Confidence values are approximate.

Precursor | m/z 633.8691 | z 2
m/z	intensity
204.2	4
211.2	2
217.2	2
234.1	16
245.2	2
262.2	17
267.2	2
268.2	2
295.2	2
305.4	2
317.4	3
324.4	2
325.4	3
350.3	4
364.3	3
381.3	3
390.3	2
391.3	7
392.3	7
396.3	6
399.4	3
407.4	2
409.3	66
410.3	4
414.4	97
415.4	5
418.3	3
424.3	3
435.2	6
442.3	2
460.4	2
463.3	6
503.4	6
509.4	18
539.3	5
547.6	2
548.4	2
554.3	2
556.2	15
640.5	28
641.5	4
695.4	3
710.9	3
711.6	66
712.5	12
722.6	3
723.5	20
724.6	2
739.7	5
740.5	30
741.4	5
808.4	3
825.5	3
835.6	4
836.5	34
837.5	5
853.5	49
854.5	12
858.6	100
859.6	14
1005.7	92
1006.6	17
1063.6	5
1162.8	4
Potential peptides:
#1 NFFFALLPLGK 0.99
Mass error: +5.1 ppm
Matched intensity: 90%
Backbone bonds with an ion: 8 of 10
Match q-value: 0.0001
Measured neutral mass: 1265.724 Da
Marked peaks:
204.2 → y(2)+
234.1 → a(2)+
245.2 → b(2)-NH3+
262.2 → b(2)+
317.4 → y(3)+
381.3 → a(3)+
391.3 → b(3)-H2O+
396.3 → y(4)-H2O+
409.3 → b(3)+
410.3 → b(3)+ M+1
414.4 → y(4)+
415.4 → y(4)+ M+1
503.4 → y(9)++
509.4 → y(5)-H2O+
539.3 → b(4)-NH3+
556.2 → b(4)+
640.5 → y(6)+
641.5 → y(6)+ M+1
711.6 → y(7)+
712.5 → y(7)+ M+1
723.5 → b(6)-NH3+
724.6 → b(6)-NH3+ M+1
740.5 → b(6)+
741.4 → b(6)+ M+1
825.5 → a(7)+
835.6 → b(7)-H2O+
836.5 → b(7)-NH3+
837.5 → b(7)-NH3+ M+1
853.5 → b(7)+
854.5 → b(7)+ M+1
858.6 → y(8)+
859.6 → y(8)+ M+1
1005.7 → y(9)+
1006.6 → y(9)+ M+1
1063.6 → b(9)+

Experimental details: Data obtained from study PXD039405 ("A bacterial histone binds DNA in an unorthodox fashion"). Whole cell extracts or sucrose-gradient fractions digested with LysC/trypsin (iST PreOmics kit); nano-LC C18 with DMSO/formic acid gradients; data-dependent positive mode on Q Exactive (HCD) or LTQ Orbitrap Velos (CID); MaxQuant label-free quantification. The sample was digested using trypsin. Frag. method: CID. Fragment m/z values are accurate only to about 0.5.